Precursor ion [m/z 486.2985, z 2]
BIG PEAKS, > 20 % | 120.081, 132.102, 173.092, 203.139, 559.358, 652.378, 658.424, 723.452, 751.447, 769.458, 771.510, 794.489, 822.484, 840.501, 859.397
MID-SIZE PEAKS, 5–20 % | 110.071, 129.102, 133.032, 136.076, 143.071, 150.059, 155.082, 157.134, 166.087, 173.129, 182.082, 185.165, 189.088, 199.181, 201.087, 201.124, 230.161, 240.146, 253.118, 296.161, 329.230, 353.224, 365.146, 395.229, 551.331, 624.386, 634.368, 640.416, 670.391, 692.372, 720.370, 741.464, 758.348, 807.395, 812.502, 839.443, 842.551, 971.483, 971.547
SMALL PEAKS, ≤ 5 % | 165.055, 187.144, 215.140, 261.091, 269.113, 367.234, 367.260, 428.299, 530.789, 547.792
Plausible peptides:
#1 EALVRTVAL	0.99
Formula: C43H78N12O13; Theoretical neutral mass: 970.5811 Da; Mass error: +1.4 ppm; Share of listed intensity explained: 63%; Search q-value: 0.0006; Observed mass: 970.582 Da; Order not shown by the fragments: R5-T6
Peak annotations:
132.102 y1
173.092 a2
173.129 int TV-CO
201.087 b2
201.124 int TV
203.139 y2
296.161 b3-H2O
395.229 b4-H2O
551.331 b5-H2O
559.358 y5
640.416 y6-H2O
652.378 b6-H2O
658.424 y6
670.391 b6
741.464 a7
751.447 b7-H2O
769.458 b7
771.510 y7
812.502 a8
822.484 b8-H2O
840.501 b8
842.551 y8

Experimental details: Species of origin: Homo sapiens. Conditions of this sample: material: primary tumor tissue (colon); clinical group: colorectal signet ring cell carcinoma; extract: HLA class I peptides (W6/32 immunoprecipitation). Digestion enzyme: none used. The instrument was Orbitrap Ascend.